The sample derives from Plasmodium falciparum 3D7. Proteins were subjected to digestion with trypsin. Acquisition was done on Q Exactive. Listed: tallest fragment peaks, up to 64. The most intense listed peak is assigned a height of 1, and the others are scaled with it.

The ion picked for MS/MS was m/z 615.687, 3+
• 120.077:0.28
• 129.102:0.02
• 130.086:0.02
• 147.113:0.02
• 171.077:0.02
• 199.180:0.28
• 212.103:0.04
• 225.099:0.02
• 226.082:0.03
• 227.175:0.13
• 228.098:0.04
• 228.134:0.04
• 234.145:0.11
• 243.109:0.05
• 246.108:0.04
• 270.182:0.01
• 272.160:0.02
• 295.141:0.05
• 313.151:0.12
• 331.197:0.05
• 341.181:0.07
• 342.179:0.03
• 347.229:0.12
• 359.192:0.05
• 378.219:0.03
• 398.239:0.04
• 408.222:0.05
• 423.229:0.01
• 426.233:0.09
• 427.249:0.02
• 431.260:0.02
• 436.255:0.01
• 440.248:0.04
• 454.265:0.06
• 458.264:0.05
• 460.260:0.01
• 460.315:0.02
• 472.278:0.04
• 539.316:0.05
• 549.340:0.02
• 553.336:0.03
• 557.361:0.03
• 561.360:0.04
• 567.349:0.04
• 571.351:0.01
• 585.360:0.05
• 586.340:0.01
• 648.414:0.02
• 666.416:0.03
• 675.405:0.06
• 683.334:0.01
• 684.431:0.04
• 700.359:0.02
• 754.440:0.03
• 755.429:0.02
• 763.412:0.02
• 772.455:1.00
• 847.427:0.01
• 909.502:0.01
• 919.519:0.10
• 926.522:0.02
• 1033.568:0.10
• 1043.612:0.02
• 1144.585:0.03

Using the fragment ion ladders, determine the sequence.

Neutral mass 1844.039 Da (precursor m/z 615.687, 3+).

Starting from water plus a proton (19.018), the y series reads from the C-terminus:
y1 147.113: +128.095 = K
y2 234.145: +87.032 = S
y3 347.229: +113.084 = L/I
y4 460.315: +113.086 = L/I
y5 561.360: +101.045 = T
y6 675.405: +114.045 = N
y7 772.455: +97.050 = P
y8 919.519: +147.064 = F
y9 1033.568: +114.049 = N
Step from the last y ion to MH+: 811.48 = a gap (residues unknown)

In the b series, reading runs from the N-terminus and begins at a proton (1.007):
b2 227.175: +226.168 = perhaps L/I + L/I
b ion 472.278: +245.103 = possibly M + N
b ion 585.360: +113.082 = L/I
b ion 684.431: +99.071 = V
b ion 926.522: +242.091 = possibly N + Q

Between the cleavages of b 684.431 and y 1033.568, by the precursor mass: 128.05 = Q

From these steps alone: [226.168][245.103]LVQNFPNTLLSK. I and L are not distinguished.

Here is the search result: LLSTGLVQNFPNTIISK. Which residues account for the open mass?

LL accounts for the 226.168 gap (calc. 226.168).
STG accounts for the 245.103 gap (calc. 245.101).
The whole peptide comes to 1844.041 Da, against 1844.039 measured.

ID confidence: confident
Matched peaks: 772.46: y7 | 199.18: a2 | 227.18: b2 | 313.15: internal-PNT | 347.23: y3 | 234.15: y2 | 919.52: y8 | 1033.57: y9 | 426.23: internal-PNTI | 454.27: b5-H2O | 675.41: y6 | 295.14: internal-PNT-H2O | 359.19: internal-LSTG | 539.32: internal-PNTII | 585.36: b6 | 243.11: internal-QN | 212.10: internal-PN | 472.28: b5 | 398.24: internal-GLVQ | 561.36: y5 | 246.11: internal-STG | 228.10: internal-STG-H2O | 228.13: internal-VQ | 567.35: b6-H2O | 684.43: b7 | 754.44: y7-H2O | 342.18: internal-VQN | 378.22: y7-NH3²⁺ | 666.42: b7-H2O | 460.32: y4 | 147.11: y1 | 755.43: y7-NH3 | 926.52: b9 | 272.16: internal-TGL | 129.10: y1-H2O | 130.09: y1-NH3 | 270.18: internal-GLV | 460.26: y8²⁺ | 909.50: b9-NH3